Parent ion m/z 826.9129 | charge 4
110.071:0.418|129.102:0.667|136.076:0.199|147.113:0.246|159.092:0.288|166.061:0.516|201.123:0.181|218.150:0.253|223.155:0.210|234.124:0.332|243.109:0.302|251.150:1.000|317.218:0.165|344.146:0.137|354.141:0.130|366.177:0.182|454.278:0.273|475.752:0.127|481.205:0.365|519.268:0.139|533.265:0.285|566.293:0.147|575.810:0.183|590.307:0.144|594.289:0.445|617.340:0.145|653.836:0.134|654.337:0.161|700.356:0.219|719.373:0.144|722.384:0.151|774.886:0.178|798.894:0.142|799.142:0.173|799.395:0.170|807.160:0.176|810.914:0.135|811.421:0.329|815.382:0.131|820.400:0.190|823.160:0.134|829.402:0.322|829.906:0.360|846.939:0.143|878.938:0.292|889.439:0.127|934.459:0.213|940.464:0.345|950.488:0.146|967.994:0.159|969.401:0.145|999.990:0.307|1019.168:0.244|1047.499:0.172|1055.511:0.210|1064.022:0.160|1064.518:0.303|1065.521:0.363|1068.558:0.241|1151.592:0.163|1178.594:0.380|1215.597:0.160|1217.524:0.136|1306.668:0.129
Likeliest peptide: IHDDIKVEDIQNQVEEALM(ox)KEGHYHVAK
How sure: 0.99
Modified residues: oxidation on M19; Elemental formula: C143H226N40O48S; Bond coverage: 22 of 27; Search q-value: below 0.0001; Precursor neutral mass: 3303.622 Da; Order not shown by the fragments: V7-E8, N12-Q13, A17-L18, G22-H23
Interpreted peaks: 110.07 [imm. H], 129.10 [y1-H2O], 136.08 [imm. Y], 147.11 [y1], 201.12 [y2-NH3], 218.15 [y2], 223.16 [a2], 243.11 [int QN], 251.15 [b2], 317.22 [y3], 344.15 [int DDI], 366.18 [b3], 454.28 [y4], 475.75 [b8++], 481.21 [b4], 533.27 [b9++], 566.29 [a5], 594.29 [b5], 617.34 [y5], 653.84 [b11++], 654.34 [b11++ M+1], 700.36 [y12++], 722.38 [b6], 774.89 [b13++], 810.91 [prec-CH4SO++++], 811.42 [y7], 820.40 [y14-H2O++], 829.40 [y14++], 829.91 [y14++ M+1], 846.94 [y15-CH4SO++], 878.94 [y15++], 934.46 [y16-NH3++], 940.46 [y8], 950.49 [b8], 967.99 [y17-CH4SO++], 999.99 [y17++], 1055.51 [y18-NH3++], 1064.02 [y18++], 1064.52 [y27+++], 1065.52 [b9], 1068.56 [y9], 1151.59 [y10-CH4SO], 1215.60 [y10], 1306.67 [b11]

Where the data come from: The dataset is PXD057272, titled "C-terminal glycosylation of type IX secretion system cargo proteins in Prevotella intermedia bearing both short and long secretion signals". Organism(s): Prevotella intermedia ATCC 25611 = DSM 20706. Experimental condition: strain: ATCC 25611; medium: brain-heart infusion and tryptic soy broth with hemin, vitamin K and cysteine; time: 24 h growth. Digested with trypsin. Which instrument? Orbitrap Fusion Lumos.